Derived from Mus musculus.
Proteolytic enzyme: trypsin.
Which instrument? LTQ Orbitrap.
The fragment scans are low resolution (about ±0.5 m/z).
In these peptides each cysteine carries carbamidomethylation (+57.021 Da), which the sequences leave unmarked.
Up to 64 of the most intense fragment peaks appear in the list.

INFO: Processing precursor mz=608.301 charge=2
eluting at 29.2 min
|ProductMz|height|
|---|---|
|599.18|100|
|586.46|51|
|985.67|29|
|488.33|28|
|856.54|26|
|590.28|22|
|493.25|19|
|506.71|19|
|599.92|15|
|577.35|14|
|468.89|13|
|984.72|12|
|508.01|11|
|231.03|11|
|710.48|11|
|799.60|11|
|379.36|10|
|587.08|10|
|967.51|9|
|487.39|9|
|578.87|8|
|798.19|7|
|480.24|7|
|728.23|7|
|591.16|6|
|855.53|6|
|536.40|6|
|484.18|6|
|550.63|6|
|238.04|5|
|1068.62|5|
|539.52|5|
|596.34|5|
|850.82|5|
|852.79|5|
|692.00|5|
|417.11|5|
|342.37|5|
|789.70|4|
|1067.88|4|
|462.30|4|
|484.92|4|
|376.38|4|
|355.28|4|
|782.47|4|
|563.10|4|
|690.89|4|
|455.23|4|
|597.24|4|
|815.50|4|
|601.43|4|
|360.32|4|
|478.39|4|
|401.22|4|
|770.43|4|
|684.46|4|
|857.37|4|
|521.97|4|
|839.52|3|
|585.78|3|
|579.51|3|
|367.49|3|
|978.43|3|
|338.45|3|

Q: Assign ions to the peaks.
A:
y(3) +YGR[Label:13C(6)]	401.22
y(4) +S	488.33
y(5) +L	601.43
y(7) +PT	799.60
y(8) +G	856.54
y(9) +E	985.67
y(9) 2+	493.25
b(2) +TE	231.03
b(3) +E	360.32
b(4) +G	417.11
b(8)	815.50
b(9) +Y	978.43
y(6)-H2O	684.46
y(7)-NH3	782.47
y(8)-NH3	839.52
y(9)-H2O	967.51
b(7)-H2O	710.48
p-H2O 2+	599.18
y(8) M+1	857.37

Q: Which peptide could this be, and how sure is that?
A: TEEGPTLSYGR[Label:13C(6)], 0.99

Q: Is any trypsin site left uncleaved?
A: No site was missed.

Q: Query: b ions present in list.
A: b2, b3, b4, b8 and b9.

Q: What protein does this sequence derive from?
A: Matrin-3 (Matr3, Q8K310), residues 150 to 160; the same sequence is also encoded elsewhere (other genes: 1).